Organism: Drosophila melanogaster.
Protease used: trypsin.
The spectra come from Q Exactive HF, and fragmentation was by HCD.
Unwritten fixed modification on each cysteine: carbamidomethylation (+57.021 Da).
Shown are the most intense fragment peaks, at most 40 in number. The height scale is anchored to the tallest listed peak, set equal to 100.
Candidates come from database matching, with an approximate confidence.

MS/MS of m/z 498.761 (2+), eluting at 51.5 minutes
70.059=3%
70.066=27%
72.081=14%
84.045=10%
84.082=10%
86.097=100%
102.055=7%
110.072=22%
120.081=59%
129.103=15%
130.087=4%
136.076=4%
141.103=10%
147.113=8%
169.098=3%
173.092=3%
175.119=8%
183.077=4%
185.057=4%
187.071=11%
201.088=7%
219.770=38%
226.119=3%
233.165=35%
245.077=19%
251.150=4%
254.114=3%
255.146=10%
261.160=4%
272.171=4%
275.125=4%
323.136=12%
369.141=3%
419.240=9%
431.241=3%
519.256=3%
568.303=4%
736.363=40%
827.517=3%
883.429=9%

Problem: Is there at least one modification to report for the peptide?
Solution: None to report.

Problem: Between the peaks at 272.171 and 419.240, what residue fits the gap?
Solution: With a residue mass of 147.068, phenylalanine (F) matches the gap of 147.069.

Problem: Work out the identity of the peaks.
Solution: 70.066: immonium P; 84.045: immonium E-H2O; 86.097: immonium L/I; 102.055: immonium E; 120.081: immonium F; 175.119: y1; 233.165: a2; 255.146: y2-NH3; 261.160: b2; 272.171: y2; 419.240: y3; 736.363: y6; 883.429: y7

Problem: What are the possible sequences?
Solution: IFSTEFPR (confidence 0.95)